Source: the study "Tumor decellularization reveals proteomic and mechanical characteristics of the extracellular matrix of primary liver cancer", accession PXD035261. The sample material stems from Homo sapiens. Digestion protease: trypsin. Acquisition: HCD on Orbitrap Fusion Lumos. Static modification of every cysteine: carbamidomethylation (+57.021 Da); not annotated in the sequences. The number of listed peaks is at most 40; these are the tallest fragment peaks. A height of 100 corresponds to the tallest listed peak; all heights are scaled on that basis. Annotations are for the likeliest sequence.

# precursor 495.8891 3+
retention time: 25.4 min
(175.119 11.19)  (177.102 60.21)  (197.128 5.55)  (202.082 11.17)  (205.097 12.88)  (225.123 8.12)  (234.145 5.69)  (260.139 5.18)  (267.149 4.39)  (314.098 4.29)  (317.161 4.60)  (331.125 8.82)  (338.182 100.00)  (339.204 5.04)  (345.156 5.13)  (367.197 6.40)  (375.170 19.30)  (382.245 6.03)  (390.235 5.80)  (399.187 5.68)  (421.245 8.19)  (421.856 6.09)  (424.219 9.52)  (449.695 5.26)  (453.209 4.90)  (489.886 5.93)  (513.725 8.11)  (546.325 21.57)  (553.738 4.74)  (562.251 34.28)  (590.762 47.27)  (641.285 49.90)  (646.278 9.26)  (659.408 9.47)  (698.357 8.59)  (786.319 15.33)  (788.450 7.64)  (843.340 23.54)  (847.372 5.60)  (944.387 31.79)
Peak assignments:
338.18 → y2
177.10 → a2
641.29 → y10++
590.76 → y9++
562.25 → y8++
786.32 → int PQCERD
205.10 → b2
175.12 → y1
513.73 → y7++
489.89 → p-H2O+++
449.70 → y6++
345.16 → b4-H2O
453.21 → y3
553.74 → y8-NH3++
Potential peptides: {"GFTGPQCERDYR": 0.99}
Modified residues: only the fixed ones
Precursor mass error: -0.8 ppm
Bond coverage: 8 of 11
Precursor neutral mass: 1484.645 Da
Cleavage: one end was not made by the enzyme
Order taken from the database: G1-F2, C7-R9